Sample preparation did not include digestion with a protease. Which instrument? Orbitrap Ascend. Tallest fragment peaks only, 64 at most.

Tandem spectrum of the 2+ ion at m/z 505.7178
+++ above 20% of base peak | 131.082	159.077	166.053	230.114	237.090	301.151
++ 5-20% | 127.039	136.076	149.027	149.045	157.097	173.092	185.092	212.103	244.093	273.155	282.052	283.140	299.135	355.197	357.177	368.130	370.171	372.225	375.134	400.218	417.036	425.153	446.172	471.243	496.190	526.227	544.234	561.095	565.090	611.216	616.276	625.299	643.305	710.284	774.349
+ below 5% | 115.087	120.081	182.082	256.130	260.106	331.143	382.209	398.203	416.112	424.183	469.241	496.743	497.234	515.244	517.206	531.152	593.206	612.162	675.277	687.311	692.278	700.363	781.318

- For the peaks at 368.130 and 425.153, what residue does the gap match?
  The difference is 57.023, which corresponds to glycine (G), residue mass 57.021.

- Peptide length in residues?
  11 residues long.

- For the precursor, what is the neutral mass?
  Mass (neutral) 1009.421 Da, computed as (m/z − 1.00728) × 2.

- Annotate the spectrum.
  y1 = 166.053, y2 = 237.090, y3 = 368.130, y4 = 425.153, y5 = 496.190, y6 = 611.216, y7 = 710.284, y8 = 781.318, b2 = 159.077, b3 = 230.114, b4 = 301.151, b5 = 400.218, b6 = 515.244, b8 = 643.305, b9 = 774.349, y2-CH4SO = 173.092, y6-H2O = 593.206, y7-H2O = 692.278, b3-H2O = 212.103, b4-H2O = 283.140, b5-H2O = 382.209, b6-H2O = 497.234, b8-H2O = 625.299, a2 = 131.082, a4 = 273.155, a5 = 372.225, int. DAG = 244.093, int. AGM = 260.106, int. AGMA = 331.143, int. AAVD = 357.177, int. DAGM = 375.134

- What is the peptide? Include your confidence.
  SAAAVDAGMAM(ox) 0.99

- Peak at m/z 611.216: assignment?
  The ion y6 gives the peak at m/z 611.216; it corresponds to the last 6 residues (DAGMAM), charge 1+.

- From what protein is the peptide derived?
  Polypyrimidine tract-binding protein 1 (PTBP1, P26599), residues 167 to 177.

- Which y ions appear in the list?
  y1, y2, y3, y4, y5, y6, y7 and y8.

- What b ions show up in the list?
  b2, b3, b4, b5, b6, b8 and b9.